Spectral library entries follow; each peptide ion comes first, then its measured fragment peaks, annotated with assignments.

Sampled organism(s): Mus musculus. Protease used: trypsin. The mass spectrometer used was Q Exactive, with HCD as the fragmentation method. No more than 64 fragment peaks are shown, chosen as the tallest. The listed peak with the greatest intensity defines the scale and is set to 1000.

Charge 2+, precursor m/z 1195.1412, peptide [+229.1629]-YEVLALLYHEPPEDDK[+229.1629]
103.276,"32"
110.072,"134" [imm H]
136.076,"64" [imm Y]
175.156,"29"
176.160,"65"
183.149,"18"
185.129,"40" [int LA]
186.153,"42"
188.160,"125"
199.108,"33" [int EP-CO]
227.103,"28" [int EP]
229.167,"17"
230.171,"1000" [intact tag]
248.181,"64"
249.098,"37" [int HE-H2O]
267.110,"18" [int HE]
301.130,"48" [int YH]
331.253,"16"
342.129,"40" [int PED]
359.213,"45"
359.250,"42" [y1-NH3]
365.239,"123" [a1]
376.276,"919" [y1]
393.234,"255" [b1]
430.173,"35" [int YHE]
439.183,"57" [int PPED]
457.157,"38" [int PEDD]
473.328,"15"
477.324,"81"
491.304,"402" [y2]
494.282,"189" [a2]
522.277,"783" [b2]
539.340,"18"
554.211,"98" [int PPEDD]
572.221,"47"
593.351,"141" [a3]
606.329,"104" [y3]
621.345,"627" [b3]
706.436,"60" [a4]
734.430,"531" [b4]
735.371,"43" [y4]
772.349,"34"
774.357,"34"
777.472,"29" [a5]
805.466,"785" [b5]
832.424,"168" [y5]
890.558,"55" [a6]
893.047,"81"
893.549,"107"
911.468,"73" [y6-H2O]
918.551,"510" [b6]
929.383,"17"
929.479,"848" [y6]
929.552,"19"
984.543,"35"
984.875,"30"
985.208,"44"
1031.635,"279" [b7]
1040.513,"81" [y7-H2O]
1058.514,"36" [y7]
1167.536,"39"
1309.770,"17"
1359.653,"17"
1460.816,"17"
Posterior probability: 99%

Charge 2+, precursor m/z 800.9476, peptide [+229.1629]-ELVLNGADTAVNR
112.087,"24" [imm R-NH3]
158.093,"74" [y1-NH3]
173.092,"21" [int TA]
173.150,"41"
175.119,"337" [y1]
176.160,"70"
186.153,"68"
188.160,"92"
229.167,"23"
230.171,"1000" [intact tag]
255.110,"41"
270.109,"47"
272.136,"155" [y2-NH3]
289.162,"50" [y2]
299.062,"38"
315.260,"50"
331.218,"279" [a1]
343.255,"60"
354.176,"22"
359.213,"719" [b1]
376.276,"168"
388.230,"41" [y3]
428.261,"120"
444.302,"147" [a2]
458.282,"299"
472.297,"667" [b2]
475.345,"41"
516.290,"96"
543.290,"62" [y5-NH3]
543.370,"84" [a3]
557.350,"76"
560.316,"668" [y5]
571.366,"533" [b3]
616.351,"22"
628.383,"40"
633.377,"123"
658.398,"43"
675.341,"21" [y6]
684.450,"203" [b4]
687.427,"75"
748.404,"21"
752.460,"49"
779.772,"43"
792.440,"72" [prec-NH3(2+)]
798.492,"85" [b5]
803.398,"24" [y8]
855.515,"55" [b6]
856.521,"75"
900.416,"43" [y9-NH3]
917.441,"107" [y9]
926.550,"57" [b7]
940.514,"22"
965.517,"20"
971.562,"78"
1030.532,"133" [y10]
1041.583,"104" [b8]
1090.085,"21"
1129.599,"70" [y11]
1242.682,"81" [y12]
1428.751,"22"
1443.771,"101"
1445.776,"87"
1446.779,"102"
1448.806,"58"
Posterior probability: 99%

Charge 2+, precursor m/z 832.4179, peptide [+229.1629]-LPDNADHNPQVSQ
101.071,"53" [imm Q]
110.072,"597" [imm H]
115.087,"196"
147.076,"53" [y1]
158.118,"153"
175.119,"49"
188.160,"66"
195.076,"51"
198.124,"48" [int PQ-CO]
214.292,"41"
226.119,"980" [int PQ]
230.170,"1000" [intact tag]
234.108,"117" [y2]
236.067,"42"
252.109,"157" [int HN]
253.093,"53" [int DH]
274.165,"60"
280.167,"56"
285.010,"42"
299.061,"43"
315.259,"405" [a1]
323.135,"67"
325.187,"150" [int PQV]
340.161,"48" [int NPQ]
343.254,"646" [b1]
355.070,"51"
373.195,"40"
376.275,"261"
394.209,"44"
412.219,"59" [int PQVS]
438.173,"60" [int NADH]
459.138,"39"
474.251,"56"
482.755,"204"
487.749,"45" [b7-H2O(2+)]
496.754,"409" [b7(2+)]
504.334,"55"
513.194,"70" [int PDNAD]
531.265,"70"
540.279,"42" [y5-H2O]
544.771,"209" [b8-H2O(2+)]
545.264,"186" [b8-NH3(2+)]
553.775,"628" [b8(2+)]
555.335,"343" [b3]
602.302,"62" [b9(2+)]
602.802,"143"
622.256,"47"
643.864,"39"
650.251,"55" [int PDNADH]
652.327,"41"
666.327,"58" [b10(2+)]
666.832,"64" [b10(2+) M+1]
669.376,"132" [b4]
713.003,"42"
732.465,"45"
740.415,"135" [b5]
747.272,"55"
757.438,"62"
764.294,"198"
855.441,"908" [b6]
992.500,"165" [b7]
1106.541,"119" [b8]
1176.041,"44"
1565.083,"43"
Posterior probability: 99%

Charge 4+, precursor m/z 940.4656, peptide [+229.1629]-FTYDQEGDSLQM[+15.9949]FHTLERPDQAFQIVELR
101.072,"193" [imm Q]
102.056,"119" [imm E]
110.072,"405" [imm H]
112.087,"73" [imm R-NH3]
120.081,"250" [imm F]
136.076,"175" [imm Y]
156.113,"76"
158.093,"145" [y1-NH3]
173.129,"153"
175.119,"502" [y1]
195.077,"74"
230.171,"483" [intact tag]
239.115,"73" [int HT]
241.082,"104"
242.150,"73" [int LQ]
244.093,"99" [int DQ]
258.109,"77" [int QE]
271.177,"116" [y2-NH3]
285.135,"112" [int FH]
288.203,"1000" [y2]
349.244,"111" [a1]
376.276,"74"
377.239,"289" [b1]
434.261,"72"
478.287,"446" [b2]
507.242,"100"
516.314,"85" [y4]
613.355,"113" [a3]
623.340,"87" [b3-H2O]
629.399,"115" [y5]
636.783,"83"
641.351,"445" [b3]
645.680,"93"
712.362,"111"
736.407,"100" [y12(2+)]
736.908,"132" [y12(2+) M+1]
756.377,"887" [b4]
757.455,"89" [y6]
773.402,"97"
849.420,"71"
857.468,"133" [y14(2+)]
857.971,"154" [y14(2+) M+1]
884.436,"477" [b5]
907.994,"251" [y15(2+)]
908.494,"346" [y15(2+) M+1]
968.012,"77" [y16-NH3(2+)]
975.564,"81" [y8]
976.519,"239" [y16(2+)]
977.025,"343" [y16(2+) M+1]
996.495,"73"
1013.479,"238" [b6]
1050.057,"149" [y17(2+)]
1050.559,"277" [y17(2+) M+1]
1070.504,"85" [b7]
1086.604,"98" [y9-NH3]
1091.575,"193"
1103.623,"419" [y9]
1147.094,"110"
1155.608,"100"
1156.106,"159"
1185.525,"229" [b8]
1254.548,"124" [b9-H2O]
1272.560,"128" [b9]
1315.699,"130" [y11]
Posterior probability: 99%